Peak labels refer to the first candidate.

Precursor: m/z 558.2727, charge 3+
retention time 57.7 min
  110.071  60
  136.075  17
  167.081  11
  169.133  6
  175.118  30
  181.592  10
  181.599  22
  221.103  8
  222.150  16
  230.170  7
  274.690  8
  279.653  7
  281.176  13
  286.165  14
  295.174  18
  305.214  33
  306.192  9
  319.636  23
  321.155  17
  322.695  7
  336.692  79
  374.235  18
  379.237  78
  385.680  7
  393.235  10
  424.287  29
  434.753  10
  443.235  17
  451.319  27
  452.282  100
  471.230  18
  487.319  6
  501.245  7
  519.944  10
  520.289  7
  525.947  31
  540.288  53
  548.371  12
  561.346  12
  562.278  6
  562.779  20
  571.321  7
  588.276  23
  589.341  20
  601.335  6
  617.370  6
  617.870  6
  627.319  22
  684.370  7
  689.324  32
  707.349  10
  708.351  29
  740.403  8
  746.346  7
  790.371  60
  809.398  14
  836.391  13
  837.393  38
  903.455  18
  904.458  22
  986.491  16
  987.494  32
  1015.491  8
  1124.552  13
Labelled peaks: 175.12 -> y1, 501.25 -> y3, 588.28 -> y4, 689.32 -> y5, 790.37 -> y6, 903.46 -> y7, 452.28 -> b1, 589.34 -> b2, 295.17 -> b2^2+, 385.68 -> b3^2+, 321.16 -> y2-NH3, 986.49 -> y8-H3PO4, 562.28 -> y9-H3PO4^2+, 336.69 -> b3-H3PO4^2+, 393.24 -> b4-H3PO4^2+, 424.29 -> a1, 561.35 -> a2, 110.07 -> H immonium, 136.08 -> Y immonium, 305.21 -> tag ion
Potential peptides: {"(+304.21)-FHT(+79.97)ITTSYYR": 0.99}
Modified residues: a TMTpro tag on the N-terminus and phosphorylation on T3
Elemental formula: C68[13C]7H111N16[15N]2O23P
Monoisotopic mass: 1671.7983 Da
Mass error: -1.2 ppm
Matched intensity: 45%
Species: Mus musculus
Measured neutral mass: 1671.796 Da
Stretches of unproven order: none

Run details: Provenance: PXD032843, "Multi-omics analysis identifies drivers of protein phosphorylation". The sample was obtained from Mus musculus. Experimental condition: strain: Collaborative Cross strains (mixed in multiplex); material: heart; treatment: fasted 6 hours; extract: Fe-NTA phosphopeptide enrichment; multiplexed samples: male and female mice of 58 Collaborative Cross strains plus pooled reference. enzyme=trypsin. Fragmented using HCD.